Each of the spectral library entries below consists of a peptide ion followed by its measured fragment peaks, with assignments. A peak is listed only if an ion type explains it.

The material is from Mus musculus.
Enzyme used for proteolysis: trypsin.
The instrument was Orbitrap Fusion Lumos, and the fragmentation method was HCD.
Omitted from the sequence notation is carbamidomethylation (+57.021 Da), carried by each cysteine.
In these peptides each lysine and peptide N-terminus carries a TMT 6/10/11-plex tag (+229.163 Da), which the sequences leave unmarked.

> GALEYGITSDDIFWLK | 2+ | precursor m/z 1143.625
120.081 | 66 <imm. F>;
136.076 | 23 <imm. Y>;
159.092 | 122 <imm. W>;
230.170 | 612 <whole tag>;
259.197 | 51 <a1>;
286.104 | 19 <int TSD-H2O>;
287.192 | 162 <b1>;
304.114 | 22 <int TSD>;
318.093 | 29 <int SDD>;
330.234 | 214 <a2>;
334.155 | 36 <int FW>;
358.229 | 559 <b2>;
376.276 | 676 <y1>;
419.141 | 113 <int TSDD>;
443.318 | 205 <a3>;
471.313 | 426 <b3>;
489.361 | 437 <y2>;
572.361 | 239 <a4>;
600.356 | 1000 <b4>;
658.413 | 19 <y3-NH3>;
675.440 | 490 <y3>;
735.425 | 199 <a5>;
763.420 | 420 <b5>;
792.445 | 28 <a6>;
820.441 | 852 <b6>;
822.508 | 395 <y4>;
905.530 | 224 <a7>;
933.525 | 466 <b7>;
935.592 | 272 <y5>;
1006.577 | 33 <a8>;
1016.562 | 63 <b8-H2O>;
1034.572 | 195 <b8>;
1050.619 | 184 <y6>;
1103.595 | 30 <b9-H2O>;
1121.604 | 63 <b9>;
1134.621 | 60 <parent-H2O++>;
1165.649 | 63 <y7>;
1218.620 | 37 <b10-H2O>;
1236.632 | 243 <b10>;
1252.677 | 123 <y8>;
1333.650 | 80 <b11-H2O>;
1351.658 | 971 <b11>;
1353.726 | 187 <y9>;
1436.748 | 53 <a12>;
1446.735 | 18 <b12-H2O>;
1464.743 | 267 <b12>;
1466.812 | 37 <y10>;
1523.833 | 139 <y11>;
1583.818 | 78 <a13>;
1593.796 | 46 <b13-H2O>;
1611.809 | 268 <b13>;
1686.895 | 96 <y12>;
1769.893 | 79 <a14>;
1797.895 | 77 <b14>;
1815.934 | 34 <y13>;
1910.972 | 28 <b15>;
1929.014 | 31 <y14>
ID confidence: almost certain, 99%

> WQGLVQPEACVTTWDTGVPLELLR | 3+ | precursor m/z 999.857
158.092 | 21 <y1-NH3>;
159.091 | 73 <imm. W>;
175.118 | 129 <y1>;
183.149 | 55 <int PL-CO>;
199.107 | 54 <int PE-CO>;
201.123 | 20 <int VT>;
209.091 | 19 <int PE-H2O>;
211.144 | 45 <int PL>;
215.139 | 19 <int LE-CO>;
227.102 | 144 <int PE>;
230.170 | 123 <whole tag>;
232.074 | 29 <int AC>;
243.133 | 22 <int LE>;
288.202 | 35 <y2>;
298.139 | 155 <int PEA>;
340.186 | 97 <int PLE>;
355.160 | 19 <int QPE>;
401.287 | 83 <y3>;
416.249 | 85 <b1>;
453.271 | 54 <int PLEL>;
458.170 | 68 <int PEAC>;
530.328 | 36 <y4>;
544.308 | 72 <b2>;
557.237 | 22 <int PEACV>;
601.329 | 174 <b3>;
643.410 | 20 <y5>;
686.419 | 110 <a4>;
714.413 | 478 <b4>;
723.440 | 60 <y6-NH3>;
740.466 | 516 <y6>;
785.486 | 48 <a5>;
813.482 | 509 <b5>;
839.534 | 76 <y7>;
896.556 | 203 <y8>;
913.544 | 87 <a6>;
941.540 | 1000 <b6>;
979.594 | 23 <y9-H2O>;
997.604 | 313 <y9>;
1094.621 | 20 <y10-H2O>;
1095.612 | 21 <y10-NH3>;
1112.630 | 284 <y10>;
1139.640 | 24 <a8>;
1167.636 | 116 <b8>;
1238.673 | 135 <b9>;
1280.700 | 22 <y11-H2O>;
1298.710 | 199 <y11>;
1398.702 | 55 <b10>;
1399.749 | 94 <y12>;
1400.760 | 101 <y12 isotope>;
1497.777 | 32 <b11>;
1500.807 | 141 <y13>;
1501.808 | 150 <y13 isotope>;
1681.852 | 24 <b13-H2O>;
1759.908 | 21 <y15>
ID confidence: almost certain, 99%

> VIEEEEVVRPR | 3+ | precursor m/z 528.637
175.119 | 456 <y1>;
215.139 | 55 <int IE-CO>;
230.170 | 483 <whole tag>;
241.081 | 131 <int EE-H2O>;
243.133 | 86 <int IE>;
254.161 | 65 <y2-H2O>;
255.145 | 208 <y2-NH3>;
259.092 | 142 <int EE>;
264.174 | 58 <y4++>;
272.171 | 455 <y2>;
301.243 | 245 <a1>;
313.708 | 456 <y5++>;
329.238 | 528 <b1>;
369.224 | 60 <y6-H2O++>;
378.229 | 333 <y6++>;
411.246 | 326 <y3-NH3>;
428.273 | 68 <y3>;
433.746 | 75 <y7-H2O++>;
442.322 | 552 <b2>;
442.751 | 283 <y7++>;
498.267 | 93 <y8-H2O++>;
507.272 | 281 <y8++>;
510.314 | 673 <y4-NH3>;
522.633 | 113 <parent-H2O+++>;
543.370 | 123 <a3>;
562.789 | 65 <y9-H2O++>;
571.365 | 780 <b3>;
571.793 | 159 <y9++>;
609.383 | 457 <y5-NH3>;
626.409 | 161 <y5>;
628.335 | 526 <y10++>;
656.869 | 123 <b9++>;
672.413 | 157 <a4>;
700.407 | 1000 <b4>;
705.395 | 47 <b10++>;
738.425 | 312 <y6-NH3>;
755.451 | 129 <y6>;
801.456 | 166 <a5>;
811.440 | 59 <b5-H2O>;
829.450 | 752 <b5>;
867.468 | 208 <y7-NH3>;
884.493 | 122 <y7>;
930.497 | 147 <a6>;
940.480 | 72 <b6-H2O>;
958.492 | 654 <b6>;
996.510 | 182 <y8-NH3>;
1013.537 | 126 <y8>;
1057.562 | 134 <b7>;
1125.555 | 193 <y9-NH3>;
1142.577 | 108 <y9>;
1238.639 | 122 <y10-NH3>;
1255.662 | 169 <y10>
ID confidence: almost certain, 99%

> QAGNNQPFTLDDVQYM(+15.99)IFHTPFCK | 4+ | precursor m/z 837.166
120.081 | 43 <imm. F>;
187.144 | 41 <int TL-CO>;
215.139 | 33 <int TL>;
217.133 | 156 <int PF-CO>;
228.134 | 34 <int VQ>;
230.170 | 161 <whole tag>;
239.114 | 36 <int HT>;
245.128 | 94 <int PF>;
249.123 | 29 <int FT>;
285.135 | 34 <int FH>;
311.106 | 26 <int YM(+15.99)>;
328.165 | 124 <int PFT-H2O>;
330.130 | 31 <int DDV>;
330.234 | 34 <a1>;
343.161 | 23 <int DVQ>;
344.145 | 35 <int LDD>;
346.176 | 107 <int PFT>;
358.229 | 291 <b1>;
376.276 | 144 <y1>;
386.182 | 26 <int FHT>;
401.271 | 36 <a2>;
412.239 | 49 <b2-NH3>;
429.266 | 328 <b2>;
439.164 | 25 <int QYM(+15.99)>;
445.193 | 38 <int TLDD>;
486.287 | 228 <b3>;
500.766 | 35 <y6-H2O++>;
536.306 | 109 <y2>;
572.335 | 51 <a4>;
574.289 | 48 <int PFTLD>;
600.331 | 299 <b4>;
683.375 | 62 <y3>;
686.379 | 59 <a5>;
689.315 | 65 <int PFTLDD>;
697.346 | 41 <b5-NH3>;
714.373 | 388 <b5>;
780.428 | 1000 <y4>;
814.437 | 154 <a6>;
825.405 | 133 <b6-NH3>;
842.432 | 627 <b6>;
850.418 | 30 <y11-NH3++>;
863.465 | 32 <y5-H2O>;
881.476 | 381 <y5>;
1000.523 | 71 <y6-H2O>;
1018.534 | 233 <y6>;
1086.553 | 37 <b8>;
1165.602 | 198 <y7>;
1278.688 | 73 <y8>;
1361.723 | 67 <y9-CH4SO>;
1524.786 | 48 <y10-CH4SO>
ID confidence: almost certain, 99%

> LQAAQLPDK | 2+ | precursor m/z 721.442
200.103 | 39 <int QA>;
230.170 | 880 <whole tag>;
271.140 | 38 <int QAA>;
313.187 | 14 <int AQL>;
315.259 | 214 <a1>;
343.254 | 328 <b1>;
359.250 | 17 <y1-NH3>;
376.276 | 804 <y1>;
384.225 | 28 <int AAQL>;
399.199 | 25 <int QAAQ>;
443.319 | 78 <a2>;
471.313 | 465 <b2>;
491.303 | 54 <y2>;
514.356 | 118 <a3>;
542.351 | 355 <b3>;
585.393 | 57 <a4>;
588.356 | 1000 <y3>;
613.388 | 337 <b4>;
701.440 | 290 <y4>;
712.436 | 32 <parent-H2O++>;
712.931 | 120 <parent-NH3++>;
713.451 | 186 <a5>;
724.420 | 20 <b5-NH3>;
741.447 | 939 <b5>;
811.488 | 28 <y5-H2O>;
812.473 | 88 <y5-NH3>;
826.536 | 123 <a6>;
829.499 | 133 <y5>;
837.504 | 24 <b6-NH3>;
854.531 | 530 <b6>;
900.536 | 168 <y6>;
971.573 | 198 <y7>;
1049.583 | 25 <b8-NH3>;
1066.611 | 203 <b8>;
1081.623 | 30 <y8-H2O>;
1082.606 | 51 <y8-NH3>;
1099.632 | 122 <y8>
ID confidence: almost certain, 99%